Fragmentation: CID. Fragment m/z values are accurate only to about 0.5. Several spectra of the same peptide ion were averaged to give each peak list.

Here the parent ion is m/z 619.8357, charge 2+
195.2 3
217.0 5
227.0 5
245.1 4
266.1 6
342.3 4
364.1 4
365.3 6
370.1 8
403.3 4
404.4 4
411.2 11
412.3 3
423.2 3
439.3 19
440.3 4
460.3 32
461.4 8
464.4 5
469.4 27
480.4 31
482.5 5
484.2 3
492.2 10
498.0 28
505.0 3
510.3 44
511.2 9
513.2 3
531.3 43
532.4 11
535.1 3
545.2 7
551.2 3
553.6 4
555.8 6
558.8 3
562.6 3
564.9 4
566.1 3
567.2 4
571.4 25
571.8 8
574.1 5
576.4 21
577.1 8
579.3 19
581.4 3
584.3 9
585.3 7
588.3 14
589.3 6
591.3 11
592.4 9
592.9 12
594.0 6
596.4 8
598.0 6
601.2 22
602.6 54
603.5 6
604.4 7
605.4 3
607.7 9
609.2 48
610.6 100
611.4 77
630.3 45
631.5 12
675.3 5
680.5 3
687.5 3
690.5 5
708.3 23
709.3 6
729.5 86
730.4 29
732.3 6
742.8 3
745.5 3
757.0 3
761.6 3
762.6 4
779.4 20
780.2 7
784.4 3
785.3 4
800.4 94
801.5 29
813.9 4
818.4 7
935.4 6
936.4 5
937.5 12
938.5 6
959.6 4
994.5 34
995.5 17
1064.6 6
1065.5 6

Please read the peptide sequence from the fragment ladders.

The precursor has m/z 619.8357 and charge 2+, which gives a neutral mass of 1237.657 Da.

The y series goes from the C-terminus, and its starting value is water plus a proton (19.018):
y? 403.3: +384.3 = a gap of unknown composition
y? 460.3: +57.0 = G
y? 531.3: +71.0 = A
y? 630.3: +99.0 = V
y? 729.5: +99.2 = V
y? 800.4: +70.9 = A
y? 937.5: +137.1 = H
y? 994.5: +57.0 = G
From the final y ion to the whole peptide (MH+): 244.2 = a gap that fits D + E, or F + P, or L/I + M, or M(+15.99) + P (order open)

Take a proton (1.007) as the start and read the b series from the N-terminus:
b2 245.1: +244.1 = a gap that fits D + E, or F + P, or L/I + M, or M(+15.99) + P (order open)
b4 439.3: +194.2 = a gap that fits G + H, or P + P (order open)
b5 510.3: +71.0 = A
b6 609.2: +98.9 = V
b7 708.3: +99.1 = V
b8 779.4: +71.1 = A
b? 935.4: +156.0 = a gap that fits R, or G + V (order open)
b? 1064.6: +129.2 = E
What remains between the final b ion and the whole peptide (MH+, less water)? 156.1 = R

Given the precursor mass, the b ion at 935.4 and the y ion at 403.3 break bonds that are 99.0 apart: V

These singly charged ions give only part of the sequence: (244.1 Da)GHAVVAGVER.

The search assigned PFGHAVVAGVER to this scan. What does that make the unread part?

Gap 244.1 -> PF (244.121)
Total: 1237.657 Da calculated, 1237.657 Da from the precursor.

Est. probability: 99%
Annotation: b2-18 (227.0); b2 (245.1); y3 (403.3); a4 (411.2); b4 (439.3); b4 isotope (440.3); y4 (460.3); y4 isotope (461.4); y9(2+) (469.4); b5-18 (492.2); y10(2+) (498.0); b5 (510.3); b5 isotope (511.2); y5 (531.3); y5 isotope (532.4); y11(2+) (571.4); b6-18 (591.3); b6 (609.2); parent-18(2+) (610.6); y6 (630.3); b7 (708.3); b7 isotope (709.3); y7 (729.5); y7 isotope (730.4); b8 (779.4); y8 (800.4); y8 isotope (801.5); b9-18 (818.4); b10 (935.4); y9 (937.5); y9 isotope (938.5); y10 (994.5); y10 isotope (995.5); b11 (1064.6)